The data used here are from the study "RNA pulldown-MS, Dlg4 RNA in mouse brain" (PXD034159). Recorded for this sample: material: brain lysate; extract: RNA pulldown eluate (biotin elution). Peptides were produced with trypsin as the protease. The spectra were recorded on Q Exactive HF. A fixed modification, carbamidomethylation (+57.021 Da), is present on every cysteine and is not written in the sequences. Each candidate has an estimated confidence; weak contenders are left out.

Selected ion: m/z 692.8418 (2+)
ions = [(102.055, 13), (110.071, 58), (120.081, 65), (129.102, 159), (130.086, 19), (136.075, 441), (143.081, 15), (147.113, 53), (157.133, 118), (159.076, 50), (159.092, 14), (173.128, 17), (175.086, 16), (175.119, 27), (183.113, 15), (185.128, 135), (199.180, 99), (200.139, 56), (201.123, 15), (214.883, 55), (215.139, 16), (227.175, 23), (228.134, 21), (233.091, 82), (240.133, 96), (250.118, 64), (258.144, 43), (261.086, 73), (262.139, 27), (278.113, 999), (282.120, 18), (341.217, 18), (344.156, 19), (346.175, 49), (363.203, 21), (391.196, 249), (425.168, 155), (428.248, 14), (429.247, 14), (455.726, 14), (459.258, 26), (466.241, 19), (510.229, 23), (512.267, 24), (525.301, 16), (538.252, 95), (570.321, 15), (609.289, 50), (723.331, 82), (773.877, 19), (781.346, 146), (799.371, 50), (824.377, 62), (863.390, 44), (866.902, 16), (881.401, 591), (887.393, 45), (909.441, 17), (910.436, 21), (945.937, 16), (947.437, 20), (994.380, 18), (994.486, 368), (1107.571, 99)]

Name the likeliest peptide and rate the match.
YNILGTNAIM[Dioxidation]DK (0.90)

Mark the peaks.
y1 = 147.113; y2 = 262.139; y3 = 425.168; y4 = 538.252; y5 = 609.289; y6 = 723.331; y7 = 824.377; y8 = 881.401; y9 = 994.486; y10 = 1107.571; b2 = 278.113; b3 = 391.196; y1-H2O = 129.102; y1-NH3 = 130.086; y8-H2O = 863.390; b2-NH3 = 261.086; a2 = 250.118; a3 = 363.203; int AI-CO = 157.133; int GT = 159.076; int AI = 185.128; int IL-CO = 199.180; int NI-CO = 200.139; int IL = 227.175; int NI = 228.134; int NIL = 341.217; int GTNA = 344.156; Imm-Y = 136.075